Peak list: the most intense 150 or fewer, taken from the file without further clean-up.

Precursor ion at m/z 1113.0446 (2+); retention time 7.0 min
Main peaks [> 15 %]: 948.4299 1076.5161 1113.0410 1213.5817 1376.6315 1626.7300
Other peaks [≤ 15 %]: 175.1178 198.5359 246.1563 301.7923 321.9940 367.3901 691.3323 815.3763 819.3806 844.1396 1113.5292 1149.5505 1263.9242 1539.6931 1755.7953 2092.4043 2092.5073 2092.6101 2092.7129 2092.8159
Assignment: LVKEESYYHKEQTSQEAR
Confidence: almost certain, 99%
Molecular formula: C96H149N27O34
Mass error: -0.6 ppm
Explained intensity: 84%
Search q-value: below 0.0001
Source protein: Tubulin-specific chaperone A (SMACR_04584, A0A8S9A5S3)
Organism: Sordaria macrospora
Observed mass: 2224.075 Da
Stretches of unproven order: L1-E4, T13-E16
Ions assigned:
y1 175.1178
y2 246.1563
y6 691.3323
y7 819.3806
y8 948.4299
y9 1076.5161
y10 1213.5817
y11 1376.6315
y12 1539.6931
y13 1626.7300
y14 1755.7953
b9 1149.5505
parent²⁺ 1113.0410

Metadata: Source organism: Sordaria macrospora. The sample: strain: R19027 (wild type); genotype: wild type; genome: PRJNA391581; material: mycelium; time: 7 days; medium: BMM liquid medium; method: trypsin digestion, pH 8. Protease for the digest: trypsin.